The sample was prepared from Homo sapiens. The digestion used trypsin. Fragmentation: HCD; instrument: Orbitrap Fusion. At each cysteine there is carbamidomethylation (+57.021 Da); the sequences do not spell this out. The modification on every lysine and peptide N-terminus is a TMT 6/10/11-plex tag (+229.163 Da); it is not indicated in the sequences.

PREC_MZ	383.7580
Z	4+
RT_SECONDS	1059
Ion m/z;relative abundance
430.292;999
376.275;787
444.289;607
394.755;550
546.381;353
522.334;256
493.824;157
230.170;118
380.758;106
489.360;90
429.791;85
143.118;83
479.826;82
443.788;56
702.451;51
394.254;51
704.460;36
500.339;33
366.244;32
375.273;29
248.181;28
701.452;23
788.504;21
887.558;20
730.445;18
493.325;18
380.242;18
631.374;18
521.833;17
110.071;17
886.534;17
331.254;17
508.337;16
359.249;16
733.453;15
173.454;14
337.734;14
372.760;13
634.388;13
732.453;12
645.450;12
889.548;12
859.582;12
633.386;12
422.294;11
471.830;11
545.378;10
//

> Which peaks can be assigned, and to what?
- 376.275: y1
- 489.360: y2
- 546.381: y3
- 645.450: y4
- 372.760: y5^2
- 337.734: b2^2
- 366.244: b3^2
- 788.504: b4
- 394.755: b4^2
- 444.289: b5^2
- 493.824: b6^2
- 522.334: b7^2
- 359.249: y1-NH3
- 230.170: tag ion

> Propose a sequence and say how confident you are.
SKGGVVGIK 99%

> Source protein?
Fructose-bisphosphate aldolase A (ALDOA, P04075), residues 100 to 108.

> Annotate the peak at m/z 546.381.
Peak m/z 546.381 -> y3: the last 3 residues (GIK), charge 1+.

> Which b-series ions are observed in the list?
b2, b3, b4, b5, b6 and b7.

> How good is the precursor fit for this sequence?
Calculation gives m/z 383.7589, hence an error of -2.4 ppm.